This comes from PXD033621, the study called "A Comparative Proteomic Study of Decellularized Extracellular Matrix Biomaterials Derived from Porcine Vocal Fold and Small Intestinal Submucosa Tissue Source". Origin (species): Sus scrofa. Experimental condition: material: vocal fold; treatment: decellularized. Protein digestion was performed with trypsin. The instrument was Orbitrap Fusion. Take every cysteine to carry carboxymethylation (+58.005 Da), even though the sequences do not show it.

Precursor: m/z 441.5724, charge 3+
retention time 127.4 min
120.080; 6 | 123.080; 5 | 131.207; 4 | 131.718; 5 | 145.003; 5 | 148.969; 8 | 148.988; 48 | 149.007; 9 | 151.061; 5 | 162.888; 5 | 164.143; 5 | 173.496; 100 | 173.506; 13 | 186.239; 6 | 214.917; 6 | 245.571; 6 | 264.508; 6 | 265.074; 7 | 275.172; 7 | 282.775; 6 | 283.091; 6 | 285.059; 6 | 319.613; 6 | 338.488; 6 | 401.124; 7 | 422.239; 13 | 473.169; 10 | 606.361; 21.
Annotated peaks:
275.172  y2 +QK
422.239  y3 +F
606.361  y5 +AI
473.169  b4-H2O
120.080  F immonium
Sequence: CIESLIAIFQK
Chance of being right: 0.90
Close rivals: none
PTMs: only the fixed ones
Formula: C60H99N13O18S
Calculated mass: 1321.6952 Da
Bond coverage: 3 of 10
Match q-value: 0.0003
Protein: Protein S100-A11 (S100A11, P31950)
Position in protein: 11-21
Precursor neutral mass: 1321.695 Da
Order not shown by the fragments: C1-I6, A7-I8, Q10-K11